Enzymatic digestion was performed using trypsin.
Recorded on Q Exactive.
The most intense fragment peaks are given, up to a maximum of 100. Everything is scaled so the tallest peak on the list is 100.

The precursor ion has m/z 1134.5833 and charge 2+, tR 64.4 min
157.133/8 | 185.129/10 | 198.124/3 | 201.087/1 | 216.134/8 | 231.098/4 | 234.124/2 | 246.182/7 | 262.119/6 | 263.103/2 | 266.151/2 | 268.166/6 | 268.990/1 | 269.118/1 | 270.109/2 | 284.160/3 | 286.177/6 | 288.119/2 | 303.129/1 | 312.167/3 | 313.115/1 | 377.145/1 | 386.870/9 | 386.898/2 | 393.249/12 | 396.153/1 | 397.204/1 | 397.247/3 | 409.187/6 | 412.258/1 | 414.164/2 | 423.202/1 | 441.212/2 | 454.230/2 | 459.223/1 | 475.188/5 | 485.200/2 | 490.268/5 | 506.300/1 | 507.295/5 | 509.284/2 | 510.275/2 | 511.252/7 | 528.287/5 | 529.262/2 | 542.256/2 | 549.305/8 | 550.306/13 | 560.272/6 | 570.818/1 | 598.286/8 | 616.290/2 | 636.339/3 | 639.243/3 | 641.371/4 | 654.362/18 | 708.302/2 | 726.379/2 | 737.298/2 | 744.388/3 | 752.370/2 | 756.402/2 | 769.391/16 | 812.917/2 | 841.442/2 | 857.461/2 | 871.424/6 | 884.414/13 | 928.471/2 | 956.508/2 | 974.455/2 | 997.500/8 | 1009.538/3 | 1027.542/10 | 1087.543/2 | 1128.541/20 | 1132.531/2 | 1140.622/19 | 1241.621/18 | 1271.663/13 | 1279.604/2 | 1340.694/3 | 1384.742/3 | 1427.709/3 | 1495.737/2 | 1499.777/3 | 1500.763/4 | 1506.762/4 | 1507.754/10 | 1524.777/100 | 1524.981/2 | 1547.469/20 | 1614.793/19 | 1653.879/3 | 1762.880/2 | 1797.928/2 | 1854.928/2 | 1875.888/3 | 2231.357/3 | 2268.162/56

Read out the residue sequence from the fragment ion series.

Precursor m/z = 1134.5833, charge = 2+, neutral mass = 2267.152 Da.

We read the y series from the C-terminus, starting from water plus a proton (19.018):
y2 246.182: +227.164 = a gap that may be K + V (this step gives no order)
y3 393.249: +147.067 = F
y4 507.295: +114.046 = N
y5 654.362: +147.067 = F
y6 769.391: +115.029 = D
y7 884.414: +115.023 = D
y8 997.500: +113.086 = L/I
y9 1128.541: +131.041 = M
y10 1241.621: +113.080 = L/I
y11 1340.694: +99.073 = V
y12 1427.709: +87.015 = S
y13 1524.777: +97.068 = P
Difference between MH+ and the last y ion: 743.38 = a gap of unknown composition

Take a proton (1.007) as the start and read the b series from the N-terminus:
b2 185.129: +184.122 = a gap that may be A + L/I (this step gives no order)
b3 286.177: +101.048 = T
b? 529.262: +243.085 = a gap that may be D + Q, or E + N, or G + W (this step gives no order)
b? 616.290: +87.028 = S
b? 744.388: +128.098 = K
b? 841.442: +97.054 = P
b? 928.471: +87.029 = S
b? 1027.542: +99.071 = V
b? 1140.622: +113.080 = L/I
b? 1271.663: +131.041 = M
b? 1384.742: +113.079 = L/I
b? 1499.777: +115.035 = D
b? 1614.793: +115.016 = D

Result: <gap 184.122>T<gap 243.085>SKPSVLMLDDFNF<gap 227.164>, incomplete where a mass is shown. L = Leu or Ile.

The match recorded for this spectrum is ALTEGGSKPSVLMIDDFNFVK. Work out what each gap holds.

Gap 184.122 -> AL (184.121)
Gap 243.085 -> EGG (243.086)
Gap 227.164 -> VK (227.163)
Whole peptide: calculated 2267.151 Da, measured 2267.152.

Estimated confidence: high
Explained peaks: a2+ at 157.133; b2+ at 185.129; internal SK-H2O at 198.124; internal SK at 216.134; internal TE at 231.098; internal FN-CO at 234.124; y2+ at 246.182; internal FN at 262.119; internal DF at 263.103; internal PSV-H2O at 266.151; b3-H2O+ at 268.166; internal TEG-H2O at 270.109; internal PSV at 284.160; b3+ at 286.177; internal TEG at 288.119; internal DFN at 377.145; y3+ at 393.249; b4-H2O+ at 397.204; internal PSVL at 397.247; internal FNF at 409.187; internal KPSV at 412.258; b5-H2O+ at 454.230; internal MIDD at 475.188; y4-NH3+ at 490.268; y4+ at 507.295; b6-H2O+ at 511.252; internal PSVLM at 528.287; b6+ at 529.262; b12++ at 570.818; b7-H2O+ at 598.286; b7+ at 616.290; b13++ at 636.339; internal PSVLMI at 641.371; y5+ at 654.362; b8-H2O+ at 726.379; b8+ at 744.388; y6-NH3+ at 752.370; y6+ at 769.391; b9+ at 841.442; y7+ at 884.414; b10+ at 928.471; y8+ at 997.500; b11-H2O+ at 1009.538; b11+ at 1027.542; y9+ at 1128.541; b12+ at 1140.622; y10+ at 1241.621; b13+ at 1271.663; y11+ at 1340.694; b14+ at 1384.742; y12+ at 1427.709; b15+ at 1499.777; y13-H2O+ at 1506.762; y13-NH3+ at 1507.754; y13+ at 1524.777; b16+ at 1614.793; parent+ at 2268.162